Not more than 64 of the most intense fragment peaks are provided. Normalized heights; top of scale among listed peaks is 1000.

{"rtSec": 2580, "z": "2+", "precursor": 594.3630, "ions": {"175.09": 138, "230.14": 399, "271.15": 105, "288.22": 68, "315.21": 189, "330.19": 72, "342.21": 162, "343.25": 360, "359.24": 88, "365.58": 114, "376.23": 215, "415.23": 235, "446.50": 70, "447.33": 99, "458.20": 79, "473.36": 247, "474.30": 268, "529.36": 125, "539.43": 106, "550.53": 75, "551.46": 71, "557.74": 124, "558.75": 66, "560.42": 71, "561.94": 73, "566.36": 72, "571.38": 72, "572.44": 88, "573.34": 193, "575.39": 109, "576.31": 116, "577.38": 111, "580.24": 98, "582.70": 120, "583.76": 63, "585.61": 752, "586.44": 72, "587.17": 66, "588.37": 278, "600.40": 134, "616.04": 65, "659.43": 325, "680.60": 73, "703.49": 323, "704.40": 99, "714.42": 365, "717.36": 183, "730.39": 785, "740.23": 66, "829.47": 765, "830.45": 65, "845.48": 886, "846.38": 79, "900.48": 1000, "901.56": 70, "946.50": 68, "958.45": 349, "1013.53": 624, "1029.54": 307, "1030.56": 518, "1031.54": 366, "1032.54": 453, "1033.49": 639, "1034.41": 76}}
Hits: {"[TMT6plex]-LMNAAVALR": 0.99}
Formula: C49[13C]4H95N14[15N]O13S
Calculated mass: 1186.7059 Da
Mass error: +4.7 ppm
Explained intensity: 57%
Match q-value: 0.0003
Source protein: L-threonine aldolase (Tha1, Q6XPS7)
Taxon: Mus musculus
Residues the ladder does not order: none
Labelled peaks:
- 175.09: y1
- 230.14: y4++
- 271.15: y2-NH3
- 288.22: y2
- 315.21: a1
- 342.21: y3-NH3
- 343.25: b1
- 359.24: y3
- 458.20: y4
- 474.30: b2
- 529.36: y5
- 560.42: a3
- 571.38: b3-NH3
- 585.61: p-H2O++
- 588.37: b3
- 600.40: y6
- 659.43: b4
- 714.42: y7
- 730.39: b5
- 829.47: b6
- 830.45: b6 isotope
- 845.48: y8
- 846.38: y8 isotope
- 900.48: b7
- 901.56: b7 isotope
- 1013.53: b8

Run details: Species sampled: Mus musculus. Enzymatic digestion was performed using trypsin. The fragmentation method was CID, and the measurements were made on LTQ Orbitrap Velos. The fragment scans are low resolution (about ±0.5 m/z).